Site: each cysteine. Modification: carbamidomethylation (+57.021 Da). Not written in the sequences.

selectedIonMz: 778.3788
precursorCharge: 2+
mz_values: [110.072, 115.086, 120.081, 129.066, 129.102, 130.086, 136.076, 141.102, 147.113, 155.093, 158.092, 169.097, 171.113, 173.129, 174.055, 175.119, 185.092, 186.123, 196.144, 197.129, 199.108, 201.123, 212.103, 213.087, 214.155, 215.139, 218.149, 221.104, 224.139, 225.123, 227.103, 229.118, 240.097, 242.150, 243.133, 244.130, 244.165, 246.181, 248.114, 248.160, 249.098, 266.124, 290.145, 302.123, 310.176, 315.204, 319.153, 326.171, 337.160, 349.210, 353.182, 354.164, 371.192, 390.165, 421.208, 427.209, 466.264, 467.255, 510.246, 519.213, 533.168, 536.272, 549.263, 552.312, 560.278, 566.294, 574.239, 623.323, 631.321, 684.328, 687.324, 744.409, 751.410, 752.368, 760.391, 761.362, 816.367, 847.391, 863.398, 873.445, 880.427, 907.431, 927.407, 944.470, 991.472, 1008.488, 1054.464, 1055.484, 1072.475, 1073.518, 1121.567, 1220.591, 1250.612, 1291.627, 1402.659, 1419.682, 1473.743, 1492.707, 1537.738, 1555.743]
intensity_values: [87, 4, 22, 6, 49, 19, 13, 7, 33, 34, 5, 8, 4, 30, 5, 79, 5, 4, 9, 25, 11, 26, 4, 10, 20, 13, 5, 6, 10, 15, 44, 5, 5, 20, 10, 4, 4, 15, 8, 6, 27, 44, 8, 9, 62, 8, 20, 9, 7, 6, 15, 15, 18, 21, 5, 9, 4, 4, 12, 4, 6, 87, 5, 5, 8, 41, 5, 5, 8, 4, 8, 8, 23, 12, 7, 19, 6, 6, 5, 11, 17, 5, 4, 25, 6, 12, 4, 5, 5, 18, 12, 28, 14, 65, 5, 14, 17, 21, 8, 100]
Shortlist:
1) QLEIQQEIM[+15.9949]HDR (prob. 50%)
2) QLELQQEIM[+15.9949]HDR (prob. 50%)
These differ only by I and L, which have the same mass.
Marked peaks (first sequence): 175.119 y1; 290.145 y2; 427.209 y3; 574.239 y4; 687.324 y5; 816.367 y6; 1072.475 y8; 242.150 b2; 371.192 b3; 158.092 y1-17; 623.323 y5-64; 752.368 y6-64; 880.427 y7-64; 927.407 y7-17; 1008.488 y8-64; 1054.464 y8-18; 1121.567 y9-64; 1250.612 y10-64; 224.139 b2-18; 225.123 b2-17; 353.182 b3-18; 354.164 b3-17; 466.264 b4-18; 467.255 b4-17; 214.155 a2; 1555.743 prec; 110.072 immonium H

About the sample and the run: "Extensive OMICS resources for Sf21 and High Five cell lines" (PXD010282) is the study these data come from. Species listed for the study: Spodoptera frugiperda and Trichoplusia ni. Experimental condition: strain: Sf21; material: cells; extract: tryptic peptides, high pH reversed-phase prefractionated; method: MaxQuant Andromeda peak list, HCD FTMS. The enzyme used for digestion was trypsin. Fragment peaks have been charge-reduced to 1+ wherever their charge could be determined.